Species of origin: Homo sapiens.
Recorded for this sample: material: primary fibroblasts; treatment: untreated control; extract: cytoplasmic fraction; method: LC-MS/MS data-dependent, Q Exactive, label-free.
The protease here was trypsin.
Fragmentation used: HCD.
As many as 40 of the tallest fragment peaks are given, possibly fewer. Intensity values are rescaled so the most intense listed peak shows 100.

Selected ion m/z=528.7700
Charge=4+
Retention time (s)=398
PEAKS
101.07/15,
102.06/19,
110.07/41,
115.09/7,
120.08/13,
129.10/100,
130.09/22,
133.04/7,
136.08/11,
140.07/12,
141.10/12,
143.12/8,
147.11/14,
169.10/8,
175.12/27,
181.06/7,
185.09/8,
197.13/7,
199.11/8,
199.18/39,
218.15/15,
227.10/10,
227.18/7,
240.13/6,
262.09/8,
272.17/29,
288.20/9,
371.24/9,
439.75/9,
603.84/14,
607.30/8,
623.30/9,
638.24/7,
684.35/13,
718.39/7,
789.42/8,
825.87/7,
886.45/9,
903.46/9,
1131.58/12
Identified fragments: 147.11 = y1 +K | 218.15 = y2 +A | 718.39 = y6 | 240.13 = y6+++ | 789.42 = y7 +A | 903.46 = y8 +N | 1131.58 = y10 +EV | 684.35 = y12++ +HV | 227.18 = b2 +LI | 129.10 = y1-H2O | 130.09 = y1-NH3 | 886.45 = y8-NH3 | 607.30 = y11-NH3++ | 199.18 = a2 | 101.07 = imm(Q) | 102.06 = imm(E) | 110.07 = imm(H) | 133.04 = imm(C(cam))
Sequences that fit:
1) LIQTC[Carbamidomethyl]QHVEVNASRQEAK at M+1 (confidence 0.40)
2) LIQ[Deamidated]TC[Carbamidomethyl]QHVEVNASRQEAK (confidence 0.25)
3) LIQTC[Carbamidomethyl]Q[Deamidated]HVEVNASRQEAK (confidence 0.25)
Protein match: E3 ubiquitin-protein ligase Midline-1 (MID1, O15344)
Observed mass: 2111.051 Da (M+1 peak)